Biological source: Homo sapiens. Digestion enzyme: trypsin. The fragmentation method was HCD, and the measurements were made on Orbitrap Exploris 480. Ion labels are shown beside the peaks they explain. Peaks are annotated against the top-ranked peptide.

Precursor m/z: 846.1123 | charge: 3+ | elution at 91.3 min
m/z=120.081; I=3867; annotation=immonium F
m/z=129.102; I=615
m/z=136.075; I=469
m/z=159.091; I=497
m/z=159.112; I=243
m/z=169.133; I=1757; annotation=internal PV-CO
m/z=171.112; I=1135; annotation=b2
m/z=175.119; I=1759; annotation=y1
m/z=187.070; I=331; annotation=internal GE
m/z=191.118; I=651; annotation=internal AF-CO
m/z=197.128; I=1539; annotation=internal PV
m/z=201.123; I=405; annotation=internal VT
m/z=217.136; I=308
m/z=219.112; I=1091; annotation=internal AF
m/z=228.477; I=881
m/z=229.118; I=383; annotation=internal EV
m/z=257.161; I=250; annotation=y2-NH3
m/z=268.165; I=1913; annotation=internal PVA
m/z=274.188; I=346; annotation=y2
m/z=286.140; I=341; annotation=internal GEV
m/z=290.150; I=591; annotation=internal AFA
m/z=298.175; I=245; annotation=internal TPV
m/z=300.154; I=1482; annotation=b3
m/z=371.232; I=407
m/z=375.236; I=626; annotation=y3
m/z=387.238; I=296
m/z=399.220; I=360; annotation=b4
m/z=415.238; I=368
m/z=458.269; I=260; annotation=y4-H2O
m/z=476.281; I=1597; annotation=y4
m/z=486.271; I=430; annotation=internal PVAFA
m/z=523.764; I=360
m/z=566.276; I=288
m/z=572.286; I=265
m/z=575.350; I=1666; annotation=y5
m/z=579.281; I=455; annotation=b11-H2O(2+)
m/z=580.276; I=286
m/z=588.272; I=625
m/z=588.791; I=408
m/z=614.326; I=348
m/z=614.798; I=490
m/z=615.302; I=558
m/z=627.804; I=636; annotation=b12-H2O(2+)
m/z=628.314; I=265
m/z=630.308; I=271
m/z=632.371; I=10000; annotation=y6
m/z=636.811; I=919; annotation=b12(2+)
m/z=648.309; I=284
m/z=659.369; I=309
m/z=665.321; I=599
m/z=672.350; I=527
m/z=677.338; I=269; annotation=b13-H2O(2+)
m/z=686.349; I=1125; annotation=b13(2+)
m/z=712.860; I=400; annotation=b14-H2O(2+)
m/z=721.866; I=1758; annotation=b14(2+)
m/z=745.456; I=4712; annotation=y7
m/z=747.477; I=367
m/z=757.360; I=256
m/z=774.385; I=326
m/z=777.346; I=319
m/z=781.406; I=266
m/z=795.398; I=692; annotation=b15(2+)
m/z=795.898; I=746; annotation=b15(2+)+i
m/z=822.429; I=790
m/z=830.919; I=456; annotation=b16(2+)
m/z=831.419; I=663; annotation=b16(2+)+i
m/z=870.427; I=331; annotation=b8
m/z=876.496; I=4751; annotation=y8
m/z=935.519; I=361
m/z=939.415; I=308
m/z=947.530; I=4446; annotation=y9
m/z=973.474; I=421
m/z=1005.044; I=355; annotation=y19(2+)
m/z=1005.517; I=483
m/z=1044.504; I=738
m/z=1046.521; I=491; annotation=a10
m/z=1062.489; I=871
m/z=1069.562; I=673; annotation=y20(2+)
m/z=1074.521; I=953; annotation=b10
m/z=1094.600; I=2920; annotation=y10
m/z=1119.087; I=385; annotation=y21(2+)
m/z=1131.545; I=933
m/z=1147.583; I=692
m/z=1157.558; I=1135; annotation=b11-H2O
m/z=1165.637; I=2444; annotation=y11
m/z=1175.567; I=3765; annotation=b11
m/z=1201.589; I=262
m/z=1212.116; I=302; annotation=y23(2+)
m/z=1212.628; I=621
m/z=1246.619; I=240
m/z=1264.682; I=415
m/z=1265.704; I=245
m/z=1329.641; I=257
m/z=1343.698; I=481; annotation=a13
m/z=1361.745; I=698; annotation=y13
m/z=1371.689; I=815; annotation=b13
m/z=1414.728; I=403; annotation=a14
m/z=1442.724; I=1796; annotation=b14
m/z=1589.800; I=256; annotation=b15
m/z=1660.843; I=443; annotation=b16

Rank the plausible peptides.
LGEVEDARGFTPVAFAMLGVTTVR, probability 99%

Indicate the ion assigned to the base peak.
m/z 632.371 is labelled y6, which refers to the last 6 residues (GVTTVR), charge 1+.

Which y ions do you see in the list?
y1, y2, y3, y4, y5, y6, y7, y8, y9, y10, y11, y13, y19, y20, y21 and y23.

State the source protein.
Rhomboid domain-containing protein 2 (RHBDD2, Q6NTF9), residues 126 to 149.

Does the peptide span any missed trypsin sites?
Cleavage did not occur after R8; the total is 1.